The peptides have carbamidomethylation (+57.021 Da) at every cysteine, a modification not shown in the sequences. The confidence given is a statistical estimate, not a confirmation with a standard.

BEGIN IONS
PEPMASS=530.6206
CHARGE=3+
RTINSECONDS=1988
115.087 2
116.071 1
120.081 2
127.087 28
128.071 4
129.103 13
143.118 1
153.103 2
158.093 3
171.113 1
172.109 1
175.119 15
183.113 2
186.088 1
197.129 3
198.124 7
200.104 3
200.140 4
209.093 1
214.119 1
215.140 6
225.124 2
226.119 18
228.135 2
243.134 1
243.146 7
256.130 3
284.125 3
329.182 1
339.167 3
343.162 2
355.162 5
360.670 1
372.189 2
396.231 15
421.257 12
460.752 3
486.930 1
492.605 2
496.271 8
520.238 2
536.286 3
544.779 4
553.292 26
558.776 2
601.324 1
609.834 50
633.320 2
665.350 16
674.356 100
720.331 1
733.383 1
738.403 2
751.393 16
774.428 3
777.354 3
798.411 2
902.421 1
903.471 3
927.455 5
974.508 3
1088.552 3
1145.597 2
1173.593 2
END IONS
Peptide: AK(carb)ELNAEVRDFVR
Chance of being right: 0.50
Competing matches: (carb)-AKELNAEVRDFVR 0.35
The fragments leave the site open.
Measured neutral mass: 1588.840 Da
Identified fragments for the leading candidate:
120.08 imm F
158.09 y1-NH3
175.12 y1
186.09 int NA
200.14 int LN-CO
215.14 int EL-CO
225.12 int EL-H2O
226.12 b2-NH3
228.14 int LN
243.13 int EL
243.15 b2
355.16 b3-NH3
372.19 b3
396.23 y6 2+
421.26 y3
460.75 y7 2+
496.27 y8 2+
536.29 y4
544.78 y9-NH3 2+
553.29 y9 2+
601.32 y10-NH3 2+
609.83 y10 2+
665.35 y11-H2O 2+
674.36 y11 2+
751.39 y12-NH3 2+
774.43 y6-NH3
903.47 y7-NH3
974.51 y8-NH3
1088.55 y9-NH3

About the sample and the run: Taxonomy: Candidatus Nitrospira inopinata. Protease for the digest: trypsin. Instrument and fragmentation method: Q Exactive HF, HCD.